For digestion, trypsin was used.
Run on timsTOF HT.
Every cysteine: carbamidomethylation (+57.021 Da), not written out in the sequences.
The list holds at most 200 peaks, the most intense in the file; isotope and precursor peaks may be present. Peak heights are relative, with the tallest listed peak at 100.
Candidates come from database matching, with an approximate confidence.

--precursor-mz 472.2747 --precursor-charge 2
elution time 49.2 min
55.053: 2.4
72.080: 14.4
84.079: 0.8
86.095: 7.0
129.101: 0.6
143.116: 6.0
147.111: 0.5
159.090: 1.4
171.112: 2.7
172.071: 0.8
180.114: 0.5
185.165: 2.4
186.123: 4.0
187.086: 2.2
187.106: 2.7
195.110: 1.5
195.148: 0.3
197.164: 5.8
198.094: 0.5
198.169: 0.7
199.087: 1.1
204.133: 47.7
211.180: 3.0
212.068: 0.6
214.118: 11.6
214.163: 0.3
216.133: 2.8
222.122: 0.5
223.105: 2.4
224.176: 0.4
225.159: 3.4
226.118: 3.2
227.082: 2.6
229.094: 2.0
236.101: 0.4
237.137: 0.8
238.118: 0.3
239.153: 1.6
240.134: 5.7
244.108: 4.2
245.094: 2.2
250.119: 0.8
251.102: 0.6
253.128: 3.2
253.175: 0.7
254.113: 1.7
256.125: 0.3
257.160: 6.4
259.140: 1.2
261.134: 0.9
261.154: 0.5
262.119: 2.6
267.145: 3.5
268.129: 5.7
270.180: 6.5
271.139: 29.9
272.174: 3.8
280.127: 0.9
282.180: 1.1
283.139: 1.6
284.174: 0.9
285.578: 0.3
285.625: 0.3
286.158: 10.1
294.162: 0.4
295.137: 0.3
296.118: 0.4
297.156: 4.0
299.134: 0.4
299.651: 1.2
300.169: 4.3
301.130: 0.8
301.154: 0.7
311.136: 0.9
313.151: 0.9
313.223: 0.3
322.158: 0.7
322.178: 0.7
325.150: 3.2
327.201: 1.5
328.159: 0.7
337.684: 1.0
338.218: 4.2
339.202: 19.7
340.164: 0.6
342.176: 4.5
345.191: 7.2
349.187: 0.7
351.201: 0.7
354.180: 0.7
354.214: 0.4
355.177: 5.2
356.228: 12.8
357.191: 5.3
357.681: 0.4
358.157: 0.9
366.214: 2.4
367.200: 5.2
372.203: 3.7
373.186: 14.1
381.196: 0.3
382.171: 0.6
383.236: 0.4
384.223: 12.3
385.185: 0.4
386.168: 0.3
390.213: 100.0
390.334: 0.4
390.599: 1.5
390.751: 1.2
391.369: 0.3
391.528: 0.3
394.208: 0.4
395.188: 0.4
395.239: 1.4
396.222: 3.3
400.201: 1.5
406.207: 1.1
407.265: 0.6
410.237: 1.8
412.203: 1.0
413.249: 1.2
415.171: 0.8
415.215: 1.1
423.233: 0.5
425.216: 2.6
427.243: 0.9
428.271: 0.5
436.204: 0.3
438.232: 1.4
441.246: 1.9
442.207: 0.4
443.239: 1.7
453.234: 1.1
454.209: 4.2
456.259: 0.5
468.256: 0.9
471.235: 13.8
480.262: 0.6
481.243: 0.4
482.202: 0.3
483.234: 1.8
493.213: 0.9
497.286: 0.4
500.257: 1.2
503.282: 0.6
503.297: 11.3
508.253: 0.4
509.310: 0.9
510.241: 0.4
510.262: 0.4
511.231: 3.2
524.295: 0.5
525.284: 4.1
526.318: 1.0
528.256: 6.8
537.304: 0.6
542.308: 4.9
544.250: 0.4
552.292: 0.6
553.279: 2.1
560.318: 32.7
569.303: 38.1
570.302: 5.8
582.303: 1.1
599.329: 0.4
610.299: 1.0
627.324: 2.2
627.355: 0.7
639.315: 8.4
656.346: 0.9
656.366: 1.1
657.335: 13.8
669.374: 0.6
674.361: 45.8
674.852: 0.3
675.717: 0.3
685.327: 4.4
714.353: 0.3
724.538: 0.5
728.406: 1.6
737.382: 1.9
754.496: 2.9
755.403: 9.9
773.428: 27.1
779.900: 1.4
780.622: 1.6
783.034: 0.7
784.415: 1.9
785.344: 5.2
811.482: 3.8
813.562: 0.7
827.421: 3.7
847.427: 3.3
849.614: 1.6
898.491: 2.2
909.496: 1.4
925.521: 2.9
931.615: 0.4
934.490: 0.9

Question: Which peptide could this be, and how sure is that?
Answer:
1. GLVNGLWGK (0.99)

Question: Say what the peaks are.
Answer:
y1: 147.111
y2: 204.133
y3: 390.213
y4: 503.297
y5: 560.318
y6: 674.361
y6^2: 337.684
y7: 773.428
b2: 171.112
b3: 270.180
b4: 384.223
b5: 441.246
y1-H2O: 129.101
y2-H2O: 186.123
y2-NH3: 187.106
y3-H2O: 372.203
y3-NH3: 373.186
y6-NH3: 657.335
b4-H2O: 366.214
b4-NH3: 367.200
b5-H2O: 423.233
b6-NH3: 537.304
a2: 143.116
a4: 356.228
a5: 413.249
int. NG: 172.071
int. VN: 214.118
int. WG: 244.108
int. VNG: 271.139
int. LW-CO: 272.174
int. LW: 300.169
int. LVN: 327.201
int. GLW: 357.191
int. NGLW: 471.235
immonium V: 72.080
immonium L/I: 86.095
immonium W: 159.090

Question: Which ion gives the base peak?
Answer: The peak at m/z 390.213 is the ion y3, which here means the last 3 residues (WGK), charge 1+.